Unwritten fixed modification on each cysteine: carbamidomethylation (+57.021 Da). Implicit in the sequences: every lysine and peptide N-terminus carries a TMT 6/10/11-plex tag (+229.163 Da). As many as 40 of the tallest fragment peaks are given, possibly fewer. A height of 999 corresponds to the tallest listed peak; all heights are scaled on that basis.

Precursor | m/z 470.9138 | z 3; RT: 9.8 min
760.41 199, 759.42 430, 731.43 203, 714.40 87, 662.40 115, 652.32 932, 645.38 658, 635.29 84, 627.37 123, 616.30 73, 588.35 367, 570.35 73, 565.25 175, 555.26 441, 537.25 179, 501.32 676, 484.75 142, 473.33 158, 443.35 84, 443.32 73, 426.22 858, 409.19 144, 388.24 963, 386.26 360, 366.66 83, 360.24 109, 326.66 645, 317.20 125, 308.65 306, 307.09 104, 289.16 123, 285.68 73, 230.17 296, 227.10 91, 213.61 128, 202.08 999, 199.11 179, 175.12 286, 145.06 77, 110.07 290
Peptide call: SAISGNPEHNR
Match confidence: very strong
Modified residues: only the fixed ones; Formula: C55[13C]4H96N19[15N]O20; Monoisotopic mass: 1409.7214 Da; Mass error: -1.3 ppm; Cleavages seen: 10 of 10; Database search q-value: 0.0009; Residues whose order the peaks leave open: none
Ion assignments: 110.07 -> Imm-H, 145.06 -> SG internal, 175.12 -> y1, 199.11 -> PE-28 internal, 213.61 -> y3^2+, 227.10 -> PE internal, 230.17 -> cleaved tag, 289.16 -> y2, 317.20 -> b1, 326.66 -> y5^2+, 360.24 -> a2, 388.24 -> b2, 409.19 -> y3-17, 426.22 -> y3, 473.33 -> a3, 501.32 -> b3, 537.25 -> y4-18, 555.26 -> y4, 570.35 -> b4-18, 588.35 -> b4, 627.37 -> b5-18, 635.29 -> y5-17, 645.38 -> b5, 652.32 -> y5, 731.43 -> a6, 759.42 -> b6

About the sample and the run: The sample was prepared from Chryseobacterium sp. P567. Conditions of this sample: strain: WX1; material: cells; time: 24 h; medium: doxycycline degradation medium. The proteins had been digested by trypsin. Fragmentation by HCD; spectra measured on Orbitrap Exploris 480.